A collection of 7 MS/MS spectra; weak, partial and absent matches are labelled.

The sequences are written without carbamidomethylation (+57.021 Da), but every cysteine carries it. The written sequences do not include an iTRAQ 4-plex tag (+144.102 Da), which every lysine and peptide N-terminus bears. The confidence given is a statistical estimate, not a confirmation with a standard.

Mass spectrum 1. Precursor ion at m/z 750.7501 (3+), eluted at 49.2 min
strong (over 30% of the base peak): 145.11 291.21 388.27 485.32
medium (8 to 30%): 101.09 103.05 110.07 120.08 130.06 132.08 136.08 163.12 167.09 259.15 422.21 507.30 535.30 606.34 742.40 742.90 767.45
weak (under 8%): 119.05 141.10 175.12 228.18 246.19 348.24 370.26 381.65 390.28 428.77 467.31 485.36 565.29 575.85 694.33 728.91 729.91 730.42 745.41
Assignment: NYLAWYQQKPGQPPK
Match probability: 0.99
Calculated mass: 2249.2322 Da | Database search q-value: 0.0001 | Stretches of unproven order: Y6-K9, P10-Q12
Peak labels: Y immonium at 136.08 | intact tag at 145.11 | b(1) at 259.15 | y(1) at 291.21 | y(2)-H2O at 370.26 | y(2) at 388.27 | b(2) at 422.21 | y(3)-H2O at 467.31 | y(3) at 485.32 | a(3) at 507.30 | b(3) at 535.30 | y(8)-NH3^2 at 575.85 | b(4) at 606.34 | y(10)^2 at 729.91 | y(10)^2 isotope at 730.42 | b(9)^2 at 742.40 | b(9)^2 isotope at 742.90 | y(6) at 767.45

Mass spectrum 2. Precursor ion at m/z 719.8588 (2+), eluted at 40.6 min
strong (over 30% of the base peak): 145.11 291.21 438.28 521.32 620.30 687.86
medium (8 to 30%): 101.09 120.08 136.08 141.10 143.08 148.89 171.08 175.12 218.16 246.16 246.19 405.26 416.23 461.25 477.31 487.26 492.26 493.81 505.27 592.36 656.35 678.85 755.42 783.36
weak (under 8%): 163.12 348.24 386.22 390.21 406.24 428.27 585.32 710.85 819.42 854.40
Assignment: TSTADYAM[+15.9949]FK
Match probability: 0.99
Calculated mass: 1437.7054 Da | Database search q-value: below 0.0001 | Stretches of unproven order: S2-A4
Peak labels: F immonium at 120.08 | Y immonium at 136.08 | intact tag at 145.11 | a(1) at 218.16 | b(1) at 246.16 | y(1) at 291.21 | a(3) at 406.24 | b(3)-H2O at 416.23 | y(2) at 438.28 | b(4)-H2O at 487.26 | b(4) at 505.27 | y(3)-CH4SO at 521.32 | y(3) at 585.32 | y(4)-CH4SO at 592.36 | b(5) at 620.30 | y(4) at 656.35 | precursor-CH4SO^2 at 687.86 | precursor-H2O^2 at 710.85 | y(5)-CH4SO at 755.42 | b(6) at 783.36 | y(5) at 819.42 | b(7) at 854.40

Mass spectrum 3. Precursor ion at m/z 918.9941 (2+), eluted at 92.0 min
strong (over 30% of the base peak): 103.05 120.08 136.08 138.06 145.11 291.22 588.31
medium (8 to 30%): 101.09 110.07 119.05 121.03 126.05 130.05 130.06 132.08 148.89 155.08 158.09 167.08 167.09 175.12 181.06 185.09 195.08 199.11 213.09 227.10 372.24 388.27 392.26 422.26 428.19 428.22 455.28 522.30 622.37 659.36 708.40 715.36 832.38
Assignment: GLGTDEDAIISVLAYR
Match probability: 0.90
Calculated mass: 1835.9751 Da | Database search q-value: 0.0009 | Stretches of unproven order: G1-G3, T4-D5, E6-D7, A8-I10, S11-V12, L13-Y15
Peak labels: Y immonium at 136.08 | intact tag at 145.11 | y(1)-NH3 at 158.09 | y(1) at 175.12 | b(3) at 372.24 | b(4)-H2O at 455.28 | y(4) at 522.30 | b(5) at 588.31 | y(6) at 708.40 | b(7) at 832.38

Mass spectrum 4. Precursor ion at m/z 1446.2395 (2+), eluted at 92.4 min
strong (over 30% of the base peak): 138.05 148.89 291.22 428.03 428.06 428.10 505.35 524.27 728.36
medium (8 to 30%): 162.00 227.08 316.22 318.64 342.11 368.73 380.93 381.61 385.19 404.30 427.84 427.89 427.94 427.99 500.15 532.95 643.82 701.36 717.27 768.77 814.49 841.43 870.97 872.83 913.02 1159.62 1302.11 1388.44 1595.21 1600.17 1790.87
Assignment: YSFWLTTIPEQSFQGSPSADTLK
Match probability: 0.60
Peak labels: y(1) at 291.22 | y(2) at 404.30 | y(3) at 505.35 | b(3)-H2O at 524.27 | b(4) at 728.36

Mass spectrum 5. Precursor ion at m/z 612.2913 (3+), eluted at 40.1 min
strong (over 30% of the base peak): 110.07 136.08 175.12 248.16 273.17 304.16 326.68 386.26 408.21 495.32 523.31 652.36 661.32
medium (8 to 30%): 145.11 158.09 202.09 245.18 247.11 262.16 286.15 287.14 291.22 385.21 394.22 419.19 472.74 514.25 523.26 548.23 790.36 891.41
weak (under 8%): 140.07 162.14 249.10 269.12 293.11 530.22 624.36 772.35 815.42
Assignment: QLHEYETELEDER
Match probability: 0.99
Calculated mass: 1833.8503 Da | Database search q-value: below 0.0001 | Stretches of unproven order: none
Peak labels: H immonium at 110.07 | Y immonium at 136.08 | y(1)-NH3 at 158.09 | y(1) at 175.12 | a(1) at 245.18 | b(3)^2 at 262.16 | b(1) at 273.17 | y(2)-H2O at 286.15 | y(2)-NH3 at 287.14 | internal EY at 293.11 | y(2) at 304.16 | b(4)^2 at 326.68 | b(2) at 386.26 | b(5)^2 at 408.21 | y(3) at 419.19 | b(6)^2 at 472.74 | a(3) at 495.32 | b(7)-H2O^2 at 514.25 | b(7)^2 at 523.26 | b(3) at 523.31 | y(4)-H2O at 530.22 | y(4) at 548.23 | a(4) at 624.36 | b(4) at 652.36 | y(5) at 661.32 | y(6)-H2O at 772.35 | y(6) at 790.36 | b(5) at 815.42 | y(7) at 891.41

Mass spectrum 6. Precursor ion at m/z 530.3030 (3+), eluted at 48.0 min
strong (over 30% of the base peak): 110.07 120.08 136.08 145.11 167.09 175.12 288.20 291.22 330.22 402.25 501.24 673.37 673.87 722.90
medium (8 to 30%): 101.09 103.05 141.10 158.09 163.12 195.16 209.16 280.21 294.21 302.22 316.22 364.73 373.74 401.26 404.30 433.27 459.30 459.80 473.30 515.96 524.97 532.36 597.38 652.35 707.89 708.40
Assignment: VTLRPYLTPNDR
Match probability: 0.90
Calculated mass: 1587.8855 Da | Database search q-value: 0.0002 | Stretches of unproven order: T2-T8, P9-D11
Peak labels: Y immonium at 136.08 | intact tag at 145.11 | y(1)-NH3 at 158.09 | y(1) at 175.12 | y(4) at 501.24 | b(4)-NH3 at 597.38 | y(11)^2 at 673.37 | y(11)^2 isotope at 673.87 | b(11)^2 at 707.89 | b(11)^2 isotope at 708.40

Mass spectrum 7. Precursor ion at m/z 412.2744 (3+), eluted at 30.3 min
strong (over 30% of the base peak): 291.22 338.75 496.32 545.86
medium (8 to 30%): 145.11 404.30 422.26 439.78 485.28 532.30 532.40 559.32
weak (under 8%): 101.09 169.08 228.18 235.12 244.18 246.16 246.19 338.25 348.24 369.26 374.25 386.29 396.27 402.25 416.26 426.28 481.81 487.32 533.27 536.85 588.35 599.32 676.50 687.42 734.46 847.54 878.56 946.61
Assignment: VLSDKLK
Match probability: 0.99
Calculated mass: 1233.8022 Da | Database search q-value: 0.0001 | Stretches of unproven order: none
Peak labels: intact tag at 145.11 | b(1) at 244.18 | y(1) at 291.22 | y(3)^2 at 338.75 | y(2)-H2O at 386.29 | y(4)^2 at 396.27 | y(2) at 404.30 | b(5)^2 at 416.26 | b(3)-H2O at 426.28 | y(5)^2 at 439.78 | y(6)-H2O^2 at 487.32 | y(6)^2 at 496.32 | b(4) at 559.32 | internal LSDK at 588.35 | y(3) at 676.50 | y(5) at 878.56

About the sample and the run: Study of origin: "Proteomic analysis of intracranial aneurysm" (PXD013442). The sample was taken from Homo sapiens. The study examines the proteomic basis of intracranial aneurysm formation, rupture and subsequent cerebral vasospasm. Pooled brain vessel tissue and serum from three patient subgroups with intracranial aneurysm and a control group without cerebrovascular disorder were compared by iTRAQ labelling, with each run holding all four groups. Recorded for this sample: material: brain vessel tissue; groups in itraq mix: control and three intracranial aneurysm subgroups (pooled). The digest was prepared with trypsin. MS2 spectra: HCD, acquired on LTQ Orbitrap.